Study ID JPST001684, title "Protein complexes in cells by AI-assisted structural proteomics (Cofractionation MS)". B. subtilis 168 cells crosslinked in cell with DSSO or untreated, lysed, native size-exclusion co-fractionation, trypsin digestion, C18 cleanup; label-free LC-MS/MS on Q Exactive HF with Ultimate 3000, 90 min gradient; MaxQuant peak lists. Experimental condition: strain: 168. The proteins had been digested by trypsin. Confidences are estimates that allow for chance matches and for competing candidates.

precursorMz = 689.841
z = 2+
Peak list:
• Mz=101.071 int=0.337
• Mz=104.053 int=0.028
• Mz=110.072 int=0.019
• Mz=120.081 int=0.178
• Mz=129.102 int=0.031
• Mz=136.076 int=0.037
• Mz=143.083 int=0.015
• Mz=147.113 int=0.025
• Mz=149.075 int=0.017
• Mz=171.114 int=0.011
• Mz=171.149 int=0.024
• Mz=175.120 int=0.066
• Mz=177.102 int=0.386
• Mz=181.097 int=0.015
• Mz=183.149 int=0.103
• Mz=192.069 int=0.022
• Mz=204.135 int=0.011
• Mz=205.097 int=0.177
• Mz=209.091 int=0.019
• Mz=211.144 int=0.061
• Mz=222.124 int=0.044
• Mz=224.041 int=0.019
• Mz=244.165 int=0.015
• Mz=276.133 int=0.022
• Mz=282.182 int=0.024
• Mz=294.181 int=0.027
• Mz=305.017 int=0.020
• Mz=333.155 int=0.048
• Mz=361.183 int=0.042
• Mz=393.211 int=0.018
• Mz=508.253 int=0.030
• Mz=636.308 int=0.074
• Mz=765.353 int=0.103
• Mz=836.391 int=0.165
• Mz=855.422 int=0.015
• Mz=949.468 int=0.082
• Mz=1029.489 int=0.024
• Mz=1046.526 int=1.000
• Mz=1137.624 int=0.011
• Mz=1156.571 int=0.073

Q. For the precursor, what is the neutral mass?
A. It comes to 1377.667 Da, via (m/z − 1.00728) × 2.

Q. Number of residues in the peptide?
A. Residues: 12.

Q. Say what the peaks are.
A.
- y(1), 175.12
- y(3), 361.18
- y(4), 508.25
- y(5), 636.31
- y(6), 765.35
- y(7), 836.39
- y(8), 949.47
- y(9), 1046.53
- b(2), 205.10
- b(3), 333.16
- y(9)-NH3, 1029.49
- y(10)-H2O, 1156.57
- a(2), 177.10
- internal PL-CO, 183.15
- internal PL, 211.14
- internal FQ, 276.13
- internal PLA, 282.18
- imm(Q), 101.07
- imm(F), 120.08

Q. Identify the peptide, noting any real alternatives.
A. GFQPLAEQFGER
How sure: near certain
Alternative assignments: -

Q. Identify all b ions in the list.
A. b2 and b3.